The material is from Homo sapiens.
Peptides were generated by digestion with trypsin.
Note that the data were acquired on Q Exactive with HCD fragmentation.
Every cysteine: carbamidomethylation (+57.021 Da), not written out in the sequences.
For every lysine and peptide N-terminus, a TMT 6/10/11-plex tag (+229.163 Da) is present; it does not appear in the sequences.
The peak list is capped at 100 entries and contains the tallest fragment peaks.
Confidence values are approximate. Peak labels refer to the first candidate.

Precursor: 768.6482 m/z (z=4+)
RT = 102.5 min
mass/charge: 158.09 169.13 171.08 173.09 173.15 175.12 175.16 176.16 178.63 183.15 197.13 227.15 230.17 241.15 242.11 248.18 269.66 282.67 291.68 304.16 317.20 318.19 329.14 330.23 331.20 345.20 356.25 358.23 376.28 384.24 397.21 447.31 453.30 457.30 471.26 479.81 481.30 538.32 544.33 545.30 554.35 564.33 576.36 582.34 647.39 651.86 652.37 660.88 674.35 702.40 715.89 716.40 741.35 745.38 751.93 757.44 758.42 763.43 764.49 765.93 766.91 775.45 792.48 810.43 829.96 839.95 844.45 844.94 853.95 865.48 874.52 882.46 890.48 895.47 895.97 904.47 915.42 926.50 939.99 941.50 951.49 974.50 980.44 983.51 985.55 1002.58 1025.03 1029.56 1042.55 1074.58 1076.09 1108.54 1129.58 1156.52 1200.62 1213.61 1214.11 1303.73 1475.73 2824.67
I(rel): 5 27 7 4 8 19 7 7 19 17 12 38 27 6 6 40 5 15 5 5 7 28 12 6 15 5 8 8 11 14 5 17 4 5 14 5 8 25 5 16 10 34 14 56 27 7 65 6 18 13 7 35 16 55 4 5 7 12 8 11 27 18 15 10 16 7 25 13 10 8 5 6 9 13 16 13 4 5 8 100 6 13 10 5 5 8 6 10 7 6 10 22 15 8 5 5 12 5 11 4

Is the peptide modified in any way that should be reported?
Yes, the following: oxidation on M1.

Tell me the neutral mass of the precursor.
Mass (neutral) 3070.564 Da, computed as (m/z − 1.00728) × 4.

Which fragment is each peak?
175.12 y1 +R; 304.16 y2 +E; 674.35 y5 +EQI; 745.38 y6 +A; 844.45 y7 +V; 941.50 y8 +P; 471.26 y8^2; 1042.55 y9 +T; 1129.58 y10 +S; 1200.62 y11 +A; 1475.73 y14 +SST; 1108.54 y21^2; 1213.61 y23^2 +PI; 158.09 y1-17; 384.24 b2-64; 481.30 b3-64; 582.34 b4-64; 792.48 b6-64; 329.14 internal AEQ; 397.21 internal PVAE; 230.17 whole tag; 1214.11 y23^2 13C

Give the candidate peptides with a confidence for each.
* M(+15.99)APTPIPTRSPSDSSTASTPVAEQIER	90%